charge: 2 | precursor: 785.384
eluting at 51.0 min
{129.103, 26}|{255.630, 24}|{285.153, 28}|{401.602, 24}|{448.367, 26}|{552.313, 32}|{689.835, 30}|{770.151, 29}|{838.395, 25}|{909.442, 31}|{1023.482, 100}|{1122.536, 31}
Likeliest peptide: YGLNVNANGDITYR (confidence 90%)
Formula: C68H104N20O23; Intensity explained: 61%; Backbone bonds with an ion: 5 of 13; Organism: Aspergillus brasiliensis; Precursor neutral mass: 1568.753 Da
Fragment assignments:
552.313	y(4)
838.395	y(7)
909.442	y(8)
1023.482	y(9)
1122.536	y(10)
285.153	internal GLN

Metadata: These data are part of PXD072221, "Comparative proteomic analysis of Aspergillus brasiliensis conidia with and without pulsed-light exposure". Taxon: Aspergillus brasiliensis CBS 101740. Sample details: strain: CBS 101740; material: conidia; treatment: pulsed light; dose: 1.24 J/cm2. Peptides were generated by digestion with trypsin. Spectrometer: Q Exactive HF.